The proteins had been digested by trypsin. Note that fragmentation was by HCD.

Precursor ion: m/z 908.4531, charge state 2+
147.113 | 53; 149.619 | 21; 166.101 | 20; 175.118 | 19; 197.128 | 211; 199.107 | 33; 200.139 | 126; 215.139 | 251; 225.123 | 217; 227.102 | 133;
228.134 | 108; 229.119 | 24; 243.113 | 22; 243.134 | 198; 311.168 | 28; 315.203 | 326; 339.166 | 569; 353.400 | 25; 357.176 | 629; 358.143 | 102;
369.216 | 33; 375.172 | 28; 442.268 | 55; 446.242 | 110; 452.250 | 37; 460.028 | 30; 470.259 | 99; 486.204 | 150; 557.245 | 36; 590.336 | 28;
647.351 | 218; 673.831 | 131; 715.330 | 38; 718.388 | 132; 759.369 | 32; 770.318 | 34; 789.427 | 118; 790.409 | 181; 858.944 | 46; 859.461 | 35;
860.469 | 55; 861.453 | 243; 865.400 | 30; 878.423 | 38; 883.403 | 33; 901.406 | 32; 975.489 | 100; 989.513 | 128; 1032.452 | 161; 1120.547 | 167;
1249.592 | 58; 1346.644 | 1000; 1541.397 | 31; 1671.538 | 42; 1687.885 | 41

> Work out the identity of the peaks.
147.113 y1+ +K; 315.203 y3+ +PA; 446.242 y4+ +M; 790.409 y8+; 861.453 y9+ +A; 989.513 y10+ +Q; 1120.547 y11+ +M; 1249.592 y12+ +E; 1346.644 y13+ +P; 673.831 y13++; 243.134 b2+ +EI; 357.176 b3+ +N; 470.259 b4+ +L; 200.139 y2-H2O+; 225.123 b2-H2O+; 339.166 b3-H2O+; 452.250 b4-H2O+; 215.139 a2+; 442.268 a4+; 199.107 int PE-CO; 227.102 int PE; 228.134 int IN; 358.143 int PEM; 486.204 int PEMQ

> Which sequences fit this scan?
1. EINLPEMQAGSSIMPAK - 99%

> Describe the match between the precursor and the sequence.
Expected m/z 908.4526; deviation +0.5 ppm.

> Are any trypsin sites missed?
No missed sites.

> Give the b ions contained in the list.
b2, b3 and b4.

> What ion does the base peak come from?
Ion: y13+. m/z: 1346.644. Corresponds to the last 13 residues (PEMQAGSSIMPAK), charge 1+.